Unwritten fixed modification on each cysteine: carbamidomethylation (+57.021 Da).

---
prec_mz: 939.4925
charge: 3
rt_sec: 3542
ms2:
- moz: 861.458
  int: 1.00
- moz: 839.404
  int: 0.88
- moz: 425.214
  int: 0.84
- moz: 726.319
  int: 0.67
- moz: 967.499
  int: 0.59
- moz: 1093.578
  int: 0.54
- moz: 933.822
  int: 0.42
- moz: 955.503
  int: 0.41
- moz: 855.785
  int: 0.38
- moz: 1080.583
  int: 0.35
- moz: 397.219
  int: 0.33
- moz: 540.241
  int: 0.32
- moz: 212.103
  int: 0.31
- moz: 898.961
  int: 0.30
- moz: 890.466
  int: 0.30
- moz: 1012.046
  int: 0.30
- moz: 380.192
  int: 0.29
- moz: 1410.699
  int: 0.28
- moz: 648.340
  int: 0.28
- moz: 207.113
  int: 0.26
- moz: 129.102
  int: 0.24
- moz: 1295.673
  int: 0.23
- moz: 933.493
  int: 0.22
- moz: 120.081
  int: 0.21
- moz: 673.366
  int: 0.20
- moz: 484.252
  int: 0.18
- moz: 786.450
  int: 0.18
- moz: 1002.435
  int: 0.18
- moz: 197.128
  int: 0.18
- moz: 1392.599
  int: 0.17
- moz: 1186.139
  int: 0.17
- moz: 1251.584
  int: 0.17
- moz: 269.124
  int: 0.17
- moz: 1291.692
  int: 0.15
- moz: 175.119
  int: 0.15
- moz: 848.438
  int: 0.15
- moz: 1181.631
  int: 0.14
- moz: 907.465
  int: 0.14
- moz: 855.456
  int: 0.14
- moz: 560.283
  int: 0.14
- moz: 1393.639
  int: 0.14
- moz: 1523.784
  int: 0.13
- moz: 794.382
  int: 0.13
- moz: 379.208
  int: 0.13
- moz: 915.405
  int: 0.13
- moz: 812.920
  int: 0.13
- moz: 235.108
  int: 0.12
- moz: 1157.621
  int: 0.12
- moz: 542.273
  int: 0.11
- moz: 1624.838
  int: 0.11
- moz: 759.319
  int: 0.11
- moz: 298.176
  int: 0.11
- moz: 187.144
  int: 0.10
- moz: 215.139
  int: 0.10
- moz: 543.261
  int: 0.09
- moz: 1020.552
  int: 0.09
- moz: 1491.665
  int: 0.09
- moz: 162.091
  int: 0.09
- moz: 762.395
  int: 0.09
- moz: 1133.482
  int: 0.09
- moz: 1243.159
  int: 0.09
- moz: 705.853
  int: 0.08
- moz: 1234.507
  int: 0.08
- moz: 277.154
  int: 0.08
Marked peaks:
175.119,y1
425.214,y3
540.241,y4
726.319,y5
839.404,y6
967.499,y7
484.252,y7²⁺
1080.583,y8
1181.631,y9
1295.673,y10
648.340,y10²⁺
1410.699,y11
705.853,y11²⁺
1523.784,y12
762.395,y12²⁺
1624.838,y13
812.920,y13²⁺
848.438,y14²⁺
898.961,y15²⁺
955.503,y16²⁺
1012.046,y17²⁺
1093.578,y18²⁺
1157.621,y19²⁺
1186.139,y20²⁺
1243.159,y21²⁺
1291.692,y22²⁺
861.458,y22³⁺
890.466,y23³⁺
235.108,b2
794.382,b7
907.465,b8
1020.552,b9
207.113,a2
933.493,precursor-H2O³⁺
933.822,precursor-NH3³⁺
187.144,int(LT-CO)
197.128,int(LT-H2O)
212.103,int(PN)
215.139,int(LT)
269.124,int(PNG)
277.154,int(YI)
397.219,int(PNGK)
560.283,int(PNGKY)
673.366,int(PNGKYI)
120.081,imm F
Best candidate: FSPNGKYILTATLDNTLKLWDYSR (0.99)
PTMs: none
Formula: C130H198N32O38
Precursor mass error: +0.4 ppm
Cleavages seen: 22 of 23
Protein match: WD repeat-containing protein 5B (WDR5B, Q86VZ2)
Location: 218-241
Stretches of unproven order: Y22-S23

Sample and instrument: This one is from Homo sapiens. Protein digestion was performed with trypsin. The fragmentation method was HCD.